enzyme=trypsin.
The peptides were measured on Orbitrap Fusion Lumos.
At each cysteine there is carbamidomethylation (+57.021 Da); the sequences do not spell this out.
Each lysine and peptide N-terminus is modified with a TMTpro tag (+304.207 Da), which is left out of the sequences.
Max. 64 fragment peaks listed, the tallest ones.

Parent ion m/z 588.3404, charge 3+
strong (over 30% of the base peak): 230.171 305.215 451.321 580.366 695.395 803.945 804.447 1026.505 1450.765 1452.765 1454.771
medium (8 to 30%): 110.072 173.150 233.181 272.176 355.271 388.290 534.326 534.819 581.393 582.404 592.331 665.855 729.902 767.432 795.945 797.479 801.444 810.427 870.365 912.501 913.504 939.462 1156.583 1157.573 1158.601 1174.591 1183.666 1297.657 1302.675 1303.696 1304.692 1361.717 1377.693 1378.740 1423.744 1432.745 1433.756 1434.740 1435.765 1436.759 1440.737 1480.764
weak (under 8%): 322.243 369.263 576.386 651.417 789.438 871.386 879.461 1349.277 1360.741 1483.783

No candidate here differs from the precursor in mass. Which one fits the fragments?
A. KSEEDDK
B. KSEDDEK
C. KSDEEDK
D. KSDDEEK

Which one? B, KSEDDEK. Matched b and y ion counts: 5 for A, 10 for B, 6 for C and 7 for D.

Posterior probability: 0.99
Annotation:
- y1, 451.321
- y2, 580.366
- y3, 695.395
- y4, 810.427
- y5, 939.462
- y6, 1026.505
- b1++, 369.263
- b4++, 534.819
- b5, 1183.666
- b5++, 592.331
- tag ion, 305.215